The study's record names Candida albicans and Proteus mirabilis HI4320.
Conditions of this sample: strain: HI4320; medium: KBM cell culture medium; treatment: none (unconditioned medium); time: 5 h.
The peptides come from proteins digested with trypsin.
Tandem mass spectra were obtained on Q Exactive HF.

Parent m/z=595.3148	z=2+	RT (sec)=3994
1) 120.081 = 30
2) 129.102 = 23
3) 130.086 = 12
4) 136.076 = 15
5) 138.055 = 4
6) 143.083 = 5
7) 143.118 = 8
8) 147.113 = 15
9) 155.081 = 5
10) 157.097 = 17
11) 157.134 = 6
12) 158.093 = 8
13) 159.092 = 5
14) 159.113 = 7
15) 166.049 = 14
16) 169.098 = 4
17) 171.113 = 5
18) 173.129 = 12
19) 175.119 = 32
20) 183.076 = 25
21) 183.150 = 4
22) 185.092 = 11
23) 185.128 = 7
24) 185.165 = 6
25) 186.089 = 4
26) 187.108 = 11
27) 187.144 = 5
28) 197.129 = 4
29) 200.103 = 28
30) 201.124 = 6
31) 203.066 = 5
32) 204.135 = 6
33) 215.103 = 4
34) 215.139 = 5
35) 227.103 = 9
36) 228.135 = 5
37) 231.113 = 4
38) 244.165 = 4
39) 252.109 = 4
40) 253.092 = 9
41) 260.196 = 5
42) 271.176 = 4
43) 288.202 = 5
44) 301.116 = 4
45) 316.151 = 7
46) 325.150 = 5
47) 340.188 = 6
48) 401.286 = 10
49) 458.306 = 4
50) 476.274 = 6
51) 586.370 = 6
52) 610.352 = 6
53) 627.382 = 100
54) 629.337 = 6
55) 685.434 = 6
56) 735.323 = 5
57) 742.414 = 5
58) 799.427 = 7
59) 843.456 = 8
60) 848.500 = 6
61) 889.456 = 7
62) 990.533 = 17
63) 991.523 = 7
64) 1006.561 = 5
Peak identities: imm. F = 120.081, y1-NH3 = 158.093, y1 = 175.119, b2-NH3 = 183.076, b2 = 200.103, internal PE = 227.103, y2-NH3 = 271.176, y2 = 288.202, internal PEI = 340.188, y3 = 401.286, y5-NH3 = 610.352, y5 = 627.382, y6 = 742.414, y7 = 843.456, y8 = 990.533
Call: AQFTDPEILR 0.99
Molecular formula: C53H84N14O17; Calculated monoisotopic mass: 1188.6139 Da; Precursor mass error: +1.0 ppm; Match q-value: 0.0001; Protein match: RNA helicase (hrpA, B4ETS2); Location: 417-426; Species: Proteus mirabilis